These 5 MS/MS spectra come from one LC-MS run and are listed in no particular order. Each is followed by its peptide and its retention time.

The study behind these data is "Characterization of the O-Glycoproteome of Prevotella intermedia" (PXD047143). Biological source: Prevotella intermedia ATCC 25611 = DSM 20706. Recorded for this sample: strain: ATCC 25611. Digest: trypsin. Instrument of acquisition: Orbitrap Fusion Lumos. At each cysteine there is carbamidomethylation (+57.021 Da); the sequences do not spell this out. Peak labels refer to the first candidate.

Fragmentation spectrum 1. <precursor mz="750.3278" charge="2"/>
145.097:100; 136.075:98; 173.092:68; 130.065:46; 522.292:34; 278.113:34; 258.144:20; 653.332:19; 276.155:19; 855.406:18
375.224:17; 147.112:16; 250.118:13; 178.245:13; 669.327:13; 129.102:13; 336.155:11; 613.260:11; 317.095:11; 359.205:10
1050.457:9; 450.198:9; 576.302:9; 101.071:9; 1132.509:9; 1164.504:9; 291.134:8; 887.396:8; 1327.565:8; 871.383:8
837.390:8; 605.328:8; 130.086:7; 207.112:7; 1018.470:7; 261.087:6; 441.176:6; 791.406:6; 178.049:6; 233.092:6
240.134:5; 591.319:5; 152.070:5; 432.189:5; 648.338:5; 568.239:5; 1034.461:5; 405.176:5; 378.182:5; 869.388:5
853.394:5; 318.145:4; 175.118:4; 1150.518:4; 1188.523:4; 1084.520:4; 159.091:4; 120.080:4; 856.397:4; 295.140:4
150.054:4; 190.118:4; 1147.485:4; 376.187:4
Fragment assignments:
147.112	y1 +K
276.155	y2 +E
375.224	y3 +V
522.292	y4 +F
669.327	y5 +M(+15.99)
887.396	y6 +W(+31.99)
1050.457	y7 +Y
1164.504	y8 +N
1327.565	y9 +Y
173.092	b2 +TA
336.155	b3 +Y
450.198	b4 +N
613.260	b5 +Y
129.102	y1-H2O
130.086	y1-NH3
258.144	y2-H2O
605.328	y5-CH4SO
869.388	y6-H2O
1147.485	y8-NH3
318.145	b3-H2O
432.189	b4-H2O
145.097	a2
250.118	internal YN-CO
278.113	internal YN
376.187	internal FVE
441.176	internal YNY
120.080	imm(F)
136.075	imm(Y)
159.091	imm(W)
Candidates:
1. TAYNYW(+31.99)M(+15.99)FVEK [0.90]
Retention time: 46.4 min

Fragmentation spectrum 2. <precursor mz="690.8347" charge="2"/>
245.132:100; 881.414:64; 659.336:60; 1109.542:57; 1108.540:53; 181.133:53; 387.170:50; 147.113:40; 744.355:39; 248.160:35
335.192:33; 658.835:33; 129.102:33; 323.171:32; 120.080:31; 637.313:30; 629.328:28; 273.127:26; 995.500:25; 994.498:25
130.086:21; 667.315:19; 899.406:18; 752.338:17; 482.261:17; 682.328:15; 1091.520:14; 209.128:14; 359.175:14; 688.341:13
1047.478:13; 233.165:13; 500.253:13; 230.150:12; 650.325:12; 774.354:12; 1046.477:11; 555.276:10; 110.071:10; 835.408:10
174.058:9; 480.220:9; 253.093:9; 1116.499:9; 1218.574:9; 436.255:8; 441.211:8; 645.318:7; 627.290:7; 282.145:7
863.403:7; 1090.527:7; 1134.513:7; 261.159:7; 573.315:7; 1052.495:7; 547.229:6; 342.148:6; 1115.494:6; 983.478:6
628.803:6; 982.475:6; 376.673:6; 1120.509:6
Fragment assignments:
147.113	y1 +K
248.160	y2 +T
335.192	y3 +S
482.261	y4 +F
629.328	y5 +F
744.355	y6 +D
881.414	y7 +H
441.211	y7++
994.498	y8 +L
1108.540	y9 +N
174.058	b1 +(+42.01)-M
273.127	b2 +V
387.170	b3 +N
500.253	b4 +L
637.313	b5 +H
752.338	b6 +D
376.673	b6++
899.406	b7 +F
1046.477	b8 +F
129.102	y1-H2O
130.086	y1-NH3
230.150	y2-H2O
863.403	y7-H2O
1090.527	y9-H2O
1091.520	y9-NH3
1115.494	b9-H2O
245.132	a2
359.175	a3
682.328	p-NH3++
253.093	internal HD
480.220	internal NLHD
547.229	internal HDFF
110.071	imm(H)
120.080	imm(F)
995.500	y8 isotope
1047.478	b8 isotope
1109.542	y9 isotope
Candidates:
1. (+42.01)-MVNLHDFFSTK [0.90]
Retention time: 47.6 min

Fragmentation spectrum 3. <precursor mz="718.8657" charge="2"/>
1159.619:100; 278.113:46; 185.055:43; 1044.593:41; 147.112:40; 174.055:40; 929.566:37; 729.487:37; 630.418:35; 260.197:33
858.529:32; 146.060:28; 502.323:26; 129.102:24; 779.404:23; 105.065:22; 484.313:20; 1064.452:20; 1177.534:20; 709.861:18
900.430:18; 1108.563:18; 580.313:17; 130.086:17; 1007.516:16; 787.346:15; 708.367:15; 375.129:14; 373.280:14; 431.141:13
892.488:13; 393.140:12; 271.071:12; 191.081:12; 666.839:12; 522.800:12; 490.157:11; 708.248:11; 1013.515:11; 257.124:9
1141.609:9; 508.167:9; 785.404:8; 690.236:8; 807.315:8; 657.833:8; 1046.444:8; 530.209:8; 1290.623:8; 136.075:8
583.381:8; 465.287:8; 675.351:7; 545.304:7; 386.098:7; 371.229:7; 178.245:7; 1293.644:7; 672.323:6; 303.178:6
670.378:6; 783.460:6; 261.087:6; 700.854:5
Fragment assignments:
147.112	y1 +K
260.197	y2 +L
373.280	y3 +I
502.323	y4 +E
630.418	y5 +K
729.487	y6 +V
858.529	y7 +E
929.566	y8 +A
465.287	y8++
1044.593	y9 +D
522.800	y9++
1159.619	y10 +D
580.313	y10++
675.351	y11++ +W(+3.99)
278.113	b2 +SW(+3.99)
393.140	b3 +D
508.167	b4 +D
708.248	b6 +AE
807.315	b7 +V
1064.452	b9 +KE
1177.534	b10 +I
1290.623	b11 +L
129.102	y1-H2O
130.086	y1-NH3
484.313	y4-H2O
1141.609	y10-H2O
666.839	y11-NH3++
375.129	b3-H2O
490.157	b4-H2O
690.236	b6-H2O
1046.444	b9-H2O
709.861	p-H2O++
371.229	internal KEI
431.141	internal DDAE
Candidates:
1. SW(+3.99)DDAEVKEILK [0.90]
Retention time: 37.5 min

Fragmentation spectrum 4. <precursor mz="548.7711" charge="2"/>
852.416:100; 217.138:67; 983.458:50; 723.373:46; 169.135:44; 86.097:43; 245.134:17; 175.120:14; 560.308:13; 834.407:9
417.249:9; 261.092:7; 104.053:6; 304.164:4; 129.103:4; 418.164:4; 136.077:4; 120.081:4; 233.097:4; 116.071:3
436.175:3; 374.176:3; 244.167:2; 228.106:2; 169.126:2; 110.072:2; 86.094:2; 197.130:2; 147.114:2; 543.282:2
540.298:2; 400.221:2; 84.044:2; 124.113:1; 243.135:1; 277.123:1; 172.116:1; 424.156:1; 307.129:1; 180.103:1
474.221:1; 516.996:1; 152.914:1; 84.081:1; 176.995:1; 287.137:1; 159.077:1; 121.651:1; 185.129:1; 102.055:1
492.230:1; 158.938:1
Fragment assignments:
175.120	y1 +R
304.164	y2 +E
417.249	y3 +L
560.308	y4 +E(+14.02)
723.373	y5 +Y
852.416	y6 +E
983.458	y7 +M
492.230	y7++
245.134	b2 +IM
374.176	b3 +E
287.137	y2-NH3
400.221	y3-NH3
543.282	y4-NH3
834.407	y6-H2O
217.138	a2
233.097	internal ME-CO
243.135	internal LE
261.092	internal ME
307.129	internal YE(+14.02)
418.164	internal EYE(+14.02)-H2O
424.156	internal MEY
436.175	internal EYE(+14.02)
84.044	imm(E-H2O)
86.097	imm(L/I)
102.055	imm(E)
104.053	imm(M)
136.077	imm(Y)
Candidates:
1. IMEYE(+14.02)LER [0.90]
Retention time: 35.7 min

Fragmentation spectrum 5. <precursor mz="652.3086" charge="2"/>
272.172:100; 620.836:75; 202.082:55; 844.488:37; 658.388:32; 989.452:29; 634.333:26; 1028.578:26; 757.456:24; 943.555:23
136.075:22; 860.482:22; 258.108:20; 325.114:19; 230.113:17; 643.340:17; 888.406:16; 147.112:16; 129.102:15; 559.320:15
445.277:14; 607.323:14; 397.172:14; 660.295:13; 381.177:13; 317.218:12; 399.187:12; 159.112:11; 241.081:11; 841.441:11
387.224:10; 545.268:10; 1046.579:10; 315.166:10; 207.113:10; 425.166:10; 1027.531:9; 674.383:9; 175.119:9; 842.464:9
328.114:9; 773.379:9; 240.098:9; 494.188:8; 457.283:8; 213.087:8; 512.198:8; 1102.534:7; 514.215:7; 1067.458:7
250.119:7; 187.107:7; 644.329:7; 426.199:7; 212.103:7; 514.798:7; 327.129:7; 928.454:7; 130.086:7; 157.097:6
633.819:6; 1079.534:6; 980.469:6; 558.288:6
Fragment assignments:
175.119	y1 +R
272.172	y2 +P
545.268	y5 +GTD
660.295	y6 +D
773.379	y7 +I
888.406	y8 +D
989.452	y9 +T
1102.534	y10 +I
202.082	b2 +SN
315.166	b3 +I
644.329	b6 +TDI
399.187	b4-NH3
514.215	b5-NH3
Candidates:
1. SNITDIDGTDPR [0.99]
Retention time: 30.5 min